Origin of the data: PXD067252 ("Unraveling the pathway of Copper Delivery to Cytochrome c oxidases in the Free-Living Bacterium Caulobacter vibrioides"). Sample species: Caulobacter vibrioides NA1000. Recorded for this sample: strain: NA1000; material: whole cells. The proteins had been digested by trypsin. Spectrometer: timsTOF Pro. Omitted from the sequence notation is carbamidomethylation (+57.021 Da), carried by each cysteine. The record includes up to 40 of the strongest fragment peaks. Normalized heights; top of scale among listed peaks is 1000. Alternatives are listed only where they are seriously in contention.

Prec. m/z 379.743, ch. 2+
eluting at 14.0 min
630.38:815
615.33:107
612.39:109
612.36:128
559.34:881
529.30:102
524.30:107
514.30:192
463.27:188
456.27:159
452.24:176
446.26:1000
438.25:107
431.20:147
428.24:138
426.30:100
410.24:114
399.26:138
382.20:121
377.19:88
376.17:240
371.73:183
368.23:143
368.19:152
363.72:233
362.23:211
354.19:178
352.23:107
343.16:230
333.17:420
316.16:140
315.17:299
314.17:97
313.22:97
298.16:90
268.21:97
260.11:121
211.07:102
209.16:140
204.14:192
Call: KAILEGK
Confidence in the match: 0.99
Not ruled out: none found
Chemical formula: C34H63N9O10
Share of listed intensity explained: 47%
Precursor neutral mass: 757.471 Da
Residues the ladder does not order: G6-K7
Fragment assignments:
y2	204.14
y3	333.17
y4	446.26
y5	559.34
y6	630.38
b4	426.30
y3-H2O	315.17
y3-NH3	316.16
y4-H2O	428.24